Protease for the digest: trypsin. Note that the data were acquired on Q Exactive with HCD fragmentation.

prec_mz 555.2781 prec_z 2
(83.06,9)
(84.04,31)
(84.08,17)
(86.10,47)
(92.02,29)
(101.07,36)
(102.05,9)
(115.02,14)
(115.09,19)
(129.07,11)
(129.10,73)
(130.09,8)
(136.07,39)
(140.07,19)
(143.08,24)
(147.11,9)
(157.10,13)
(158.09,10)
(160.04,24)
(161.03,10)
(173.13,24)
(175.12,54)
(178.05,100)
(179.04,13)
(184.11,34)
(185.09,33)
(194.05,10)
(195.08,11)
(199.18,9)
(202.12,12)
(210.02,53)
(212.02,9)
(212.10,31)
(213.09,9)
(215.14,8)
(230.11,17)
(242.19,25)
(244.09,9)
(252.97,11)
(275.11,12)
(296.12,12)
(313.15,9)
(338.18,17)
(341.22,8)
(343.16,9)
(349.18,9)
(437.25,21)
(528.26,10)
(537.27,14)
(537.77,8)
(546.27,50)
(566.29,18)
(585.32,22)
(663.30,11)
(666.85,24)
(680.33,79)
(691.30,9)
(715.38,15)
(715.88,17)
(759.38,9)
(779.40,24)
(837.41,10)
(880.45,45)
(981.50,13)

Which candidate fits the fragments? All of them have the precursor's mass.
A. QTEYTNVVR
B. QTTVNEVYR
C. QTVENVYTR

Candidate B, QTTVNEVYR. How many b and y ions does each candidate match? 4 for A, 9 for B and 4 for C.

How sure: 99%
Ion assignments: 175.12 (y1), 338.18 (y2), 437.25 (y3), 566.29 (y4), 680.33 (y5), 779.40 (y6), 880.45 (y7), 981.50 (y8), 230.11 (b2), 158.09 (y1-NH3), 663.30 (y5-NH3), 212.10 (b2-H2O), 213.09 (b2-NH3), 313.15 (b3-H2O), 101.07 (a1), 202.12 (a2), 546.27 (precursor-H2O++), 343.16 (internal-VNE), 84.04 (Imm-E-H2O), 102.05 (Imm-E), 136.07 (Imm-Y)